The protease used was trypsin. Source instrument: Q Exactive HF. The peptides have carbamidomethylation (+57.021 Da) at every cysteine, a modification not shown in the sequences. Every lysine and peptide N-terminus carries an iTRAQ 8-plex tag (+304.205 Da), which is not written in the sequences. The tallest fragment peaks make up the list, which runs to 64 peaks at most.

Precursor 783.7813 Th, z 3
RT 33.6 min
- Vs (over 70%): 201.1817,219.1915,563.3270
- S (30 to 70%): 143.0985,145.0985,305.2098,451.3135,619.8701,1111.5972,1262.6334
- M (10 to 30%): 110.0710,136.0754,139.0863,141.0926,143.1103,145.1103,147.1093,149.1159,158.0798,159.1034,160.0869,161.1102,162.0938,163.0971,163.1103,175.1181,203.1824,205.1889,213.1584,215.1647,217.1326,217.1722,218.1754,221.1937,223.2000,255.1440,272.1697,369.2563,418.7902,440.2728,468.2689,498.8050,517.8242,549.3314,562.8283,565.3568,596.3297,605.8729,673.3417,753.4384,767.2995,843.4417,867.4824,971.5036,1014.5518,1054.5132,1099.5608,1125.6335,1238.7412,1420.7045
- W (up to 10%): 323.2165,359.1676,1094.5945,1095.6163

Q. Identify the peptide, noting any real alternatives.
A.
1) KVCEIPFNSTNK	0.99

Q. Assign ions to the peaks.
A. whole tag at 305.2098 | int. PFN at 359.1676 | b1²⁺ at 369.2563 | b2²⁺ at 418.7902 | y1 at 451.3135 | b3²⁺ at 498.8050 | b4²⁺ at 563.3270 | y2 at 565.3568 | b5²⁺ at 619.8701 | y4 at 753.4384 | y5 at 867.4824 | y6 at 1014.5518 | y7 at 1111.5972 | b4 at 1125.6335 | b5 at 1238.7412

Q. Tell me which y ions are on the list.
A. y1, y2, y4, y5, y6 and y7.

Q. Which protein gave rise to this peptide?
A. Na(+)/K(+)-exchanging ATPase (C7M84_013239, A0A423SWH3), residues 666 to 677; it is shared, with other genes numbering 8.

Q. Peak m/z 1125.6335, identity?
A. Ion: b4. m/z: 1125.6335. Corresponds to the first 4 residues (KVCE), charge 1+.